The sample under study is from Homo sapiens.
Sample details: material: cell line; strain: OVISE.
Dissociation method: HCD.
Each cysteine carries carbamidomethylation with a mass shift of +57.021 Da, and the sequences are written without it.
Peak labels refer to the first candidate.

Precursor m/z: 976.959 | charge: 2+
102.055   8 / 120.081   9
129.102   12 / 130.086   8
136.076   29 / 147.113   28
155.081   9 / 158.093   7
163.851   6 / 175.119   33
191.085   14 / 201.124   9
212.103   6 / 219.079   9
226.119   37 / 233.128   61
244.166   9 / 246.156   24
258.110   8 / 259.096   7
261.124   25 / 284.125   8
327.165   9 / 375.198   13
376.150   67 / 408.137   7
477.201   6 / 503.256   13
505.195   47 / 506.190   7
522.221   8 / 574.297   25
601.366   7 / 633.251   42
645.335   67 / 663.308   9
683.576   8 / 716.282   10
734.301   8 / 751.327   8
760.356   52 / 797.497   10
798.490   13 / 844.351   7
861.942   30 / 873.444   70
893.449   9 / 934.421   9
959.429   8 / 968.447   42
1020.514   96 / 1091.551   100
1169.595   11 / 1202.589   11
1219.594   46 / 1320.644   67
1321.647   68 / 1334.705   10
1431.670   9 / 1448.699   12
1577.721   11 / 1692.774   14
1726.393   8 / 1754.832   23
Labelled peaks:
y1+ 175.119
y2+ 246.156
y3+ 375.198
y4+ 503.256
y5+ 574.297
y6+ 645.335
y7+ 760.356
y8+ 873.444
y9+ 1020.514
y10+ 1091.551
y11+ 1219.594
y12+ 1320.644
y13+ 1448.699
y15+ 1692.774
b2+ 261.124
b3+ 376.150
b4+ 505.195
b5+ 633.251
b6+ 734.301
y1-NH3+ 158.093
y11-NH3+ 1202.589
y13-NH3+ 1431.670
b6-H2O+ 716.282
b7-H2O+ 844.351
a2+ 233.128
a4+ 477.201
parent-NH3++ 968.447
int(EQ) 258.110
int(YDE) 408.137
immonium E 102.055
immonium F 120.081
immonium Y 136.076
y12+ isotope 1321.647
Ranked matches:
1. PYDEQTQAFIDAAQEAR | confident
Calculated monoisotopic mass: 1951.8912 Da; Intensity explained: 76%; Protein's organism: Homo sapiens; Measured neutral mass: 1951.903 Da; Order not fixed by the main ion series: P1-Y2